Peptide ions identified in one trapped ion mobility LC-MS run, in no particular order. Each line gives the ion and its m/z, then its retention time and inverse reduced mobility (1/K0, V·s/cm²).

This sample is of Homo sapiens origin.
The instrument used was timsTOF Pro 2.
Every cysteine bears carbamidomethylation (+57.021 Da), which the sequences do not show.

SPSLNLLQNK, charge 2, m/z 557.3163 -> 1/K0 0.919, RT 57.7 min
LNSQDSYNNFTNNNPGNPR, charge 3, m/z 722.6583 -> 1/K0 0.917, RT 47.3 min
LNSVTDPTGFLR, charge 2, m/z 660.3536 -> 1/K0 0.963, RT 69.8 min
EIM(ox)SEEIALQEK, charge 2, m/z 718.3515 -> 1/K0 1.025, RT 52.4 min
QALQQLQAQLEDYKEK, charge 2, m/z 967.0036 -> 1/K0 1.208, RT 65.3 min
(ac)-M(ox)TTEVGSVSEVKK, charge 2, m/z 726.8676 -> 1/K0 1.056, RT 41.4 min
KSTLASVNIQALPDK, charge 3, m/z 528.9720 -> 1/K0 0.867, RT 57.9 min
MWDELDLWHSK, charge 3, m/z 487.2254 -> 1/K0 0.815, RT 77.6 min
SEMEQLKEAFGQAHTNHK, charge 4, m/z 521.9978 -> 1/K0 0.785, RT 48.8 min
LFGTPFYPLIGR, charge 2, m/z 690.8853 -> 1/K0 0.979, RT 93.0 min
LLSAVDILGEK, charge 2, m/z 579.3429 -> 1/K0 0.932, RT 76.2 min
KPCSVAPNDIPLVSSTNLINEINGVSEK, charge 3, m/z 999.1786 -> 1/K0 1.079, RT 88.5 min
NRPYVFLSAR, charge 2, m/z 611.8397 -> 1/K0 0.975, RT 49.2 min
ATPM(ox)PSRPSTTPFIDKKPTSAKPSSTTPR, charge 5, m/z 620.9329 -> 1/K0 0.958, RT 38.3 min
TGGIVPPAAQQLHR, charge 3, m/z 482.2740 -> 1/K0 0.870, RT 47.6 min
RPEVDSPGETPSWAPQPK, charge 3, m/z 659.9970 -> 1/K0 0.920, RT 52.2 min
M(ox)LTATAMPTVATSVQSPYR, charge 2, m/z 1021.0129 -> 1/K0 1.219, RT 69.1 min
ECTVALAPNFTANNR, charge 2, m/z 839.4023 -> 1/K0 1.105, RT 61.3 min
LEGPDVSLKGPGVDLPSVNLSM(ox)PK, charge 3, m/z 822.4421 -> 1/K0 1.018, RT 79.9 min
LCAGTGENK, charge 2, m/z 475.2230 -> 1/K0 0.814, RT 8.1 min
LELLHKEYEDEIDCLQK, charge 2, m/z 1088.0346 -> 1/K0 1.243, RT 64.9 min
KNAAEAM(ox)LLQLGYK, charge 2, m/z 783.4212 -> 1/K0 1.079, RT 59.3 min
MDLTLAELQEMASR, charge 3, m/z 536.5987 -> 1/K0 0.859, RT 86.5 min
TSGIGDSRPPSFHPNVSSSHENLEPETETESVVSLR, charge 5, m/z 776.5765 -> 1/K0 1.066, RT 65.4 min
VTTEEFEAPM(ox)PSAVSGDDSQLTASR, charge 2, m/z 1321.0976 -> 1/K0 1.323, RT 65.9 min
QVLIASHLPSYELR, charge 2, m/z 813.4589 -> 1/K0 1.146, RT 67.0 min
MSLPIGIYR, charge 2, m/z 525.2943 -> 1/K0 0.862, RT 73.5 min
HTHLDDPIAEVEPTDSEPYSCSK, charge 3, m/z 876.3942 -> 1/K0 0.997, RT 59.2 min
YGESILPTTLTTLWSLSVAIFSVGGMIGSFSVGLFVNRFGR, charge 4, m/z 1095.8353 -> 1/K0 1.274, RT 108.1 min
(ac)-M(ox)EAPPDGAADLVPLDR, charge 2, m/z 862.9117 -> 1/K0 1.090, RT 79.2 min
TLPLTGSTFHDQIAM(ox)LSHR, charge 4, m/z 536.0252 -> 1/K0 0.859, RT 68.7 min
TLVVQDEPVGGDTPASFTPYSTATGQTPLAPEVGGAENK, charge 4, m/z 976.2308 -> 1/K0 1.129, RT 85.1 min
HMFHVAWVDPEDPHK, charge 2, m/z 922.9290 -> 1/K0 1.146, RT 56.6 min
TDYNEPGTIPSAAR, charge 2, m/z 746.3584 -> 1/K0 1.027, RT 46.8 min
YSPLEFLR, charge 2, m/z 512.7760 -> 1/K0 0.864, RT 76.8 min
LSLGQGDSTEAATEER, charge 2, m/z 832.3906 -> 1/K0 1.091, RT 46.6 min
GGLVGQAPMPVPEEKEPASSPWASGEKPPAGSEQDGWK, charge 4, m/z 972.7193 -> 1/K0 0.899, RT 69.9 min
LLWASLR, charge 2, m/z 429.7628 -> 1/K0 0.846, RT 67.9 min
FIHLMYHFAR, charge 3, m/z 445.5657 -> 1/K0 0.811, RT 58.9 min
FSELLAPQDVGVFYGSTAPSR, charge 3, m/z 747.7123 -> 1/K0 1.015, RT 87.3 min
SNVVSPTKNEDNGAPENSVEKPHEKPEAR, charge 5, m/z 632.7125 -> 1/K0 0.939, RT 29.9 min
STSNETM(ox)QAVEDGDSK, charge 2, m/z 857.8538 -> 1/K0 1.045, RT 28.0 min
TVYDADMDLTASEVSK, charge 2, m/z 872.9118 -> 1/K0 1.106, RT 64.0 min
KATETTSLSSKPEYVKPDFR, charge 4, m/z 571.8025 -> 1/K0 0.938, RT 43.8 min
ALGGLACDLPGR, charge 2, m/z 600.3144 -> 1/K0 0.933, RT 60.5 min
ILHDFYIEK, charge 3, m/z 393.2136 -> 1/K0 0.759, RT 54.6 min
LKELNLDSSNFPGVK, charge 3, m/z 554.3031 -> 1/K0 0.914, RT 64.3 min
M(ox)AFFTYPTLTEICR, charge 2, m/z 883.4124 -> 1/K0 1.133, RT 85.3 min
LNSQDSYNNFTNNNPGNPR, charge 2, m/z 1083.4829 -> 1/K0 1.201, RT 47.2 min
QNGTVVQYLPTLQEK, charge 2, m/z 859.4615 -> 1/K0 1.108, RT 71.4 min
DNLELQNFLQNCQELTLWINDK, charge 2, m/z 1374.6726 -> 1/K0 1.387, RT 103.5 min
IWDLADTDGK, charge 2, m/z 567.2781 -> 1/K0 0.930, RT 60.2 min
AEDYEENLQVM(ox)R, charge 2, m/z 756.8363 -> 1/K0 1.029, RT 48.2 min
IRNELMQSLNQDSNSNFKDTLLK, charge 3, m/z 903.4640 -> 1/K0 1.077, RT 70.3 min
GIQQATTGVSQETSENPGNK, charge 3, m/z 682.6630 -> 1/K0 0.940, RT 40.7 min
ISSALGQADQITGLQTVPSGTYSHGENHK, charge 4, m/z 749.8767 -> 1/K0 0.973, RT 61.6 min
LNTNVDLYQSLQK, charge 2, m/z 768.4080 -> 1/K0 1.061, RT 64.0 min
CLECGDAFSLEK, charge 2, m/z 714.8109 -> 1/K0 1.022, RT 59.4 min
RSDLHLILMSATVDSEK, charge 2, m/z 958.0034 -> 1/K0 1.206, RT 66.1 min
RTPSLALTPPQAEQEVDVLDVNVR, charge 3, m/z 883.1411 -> 1/K0 1.007, RT 82.3 min
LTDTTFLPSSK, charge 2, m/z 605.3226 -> 1/K0 0.941, RT 57.6 min
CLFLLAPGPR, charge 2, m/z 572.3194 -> 1/K0 0.881, RT 76.6 min
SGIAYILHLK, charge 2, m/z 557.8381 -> 1/K0 0.954, RT 66.2 min
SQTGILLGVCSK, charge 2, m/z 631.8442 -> 1/K0 0.966, RT 58.9 min
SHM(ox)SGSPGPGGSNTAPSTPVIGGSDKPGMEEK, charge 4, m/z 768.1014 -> 1/K0 1.027, RT 44.0 min
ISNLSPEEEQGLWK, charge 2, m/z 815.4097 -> 1/K0 1.076, RT 64.7 min
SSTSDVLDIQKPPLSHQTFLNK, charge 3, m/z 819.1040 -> 1/K0 1.018, RT 66.6 min
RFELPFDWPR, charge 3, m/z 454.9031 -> 1/K0 0.785, RT 82.6 min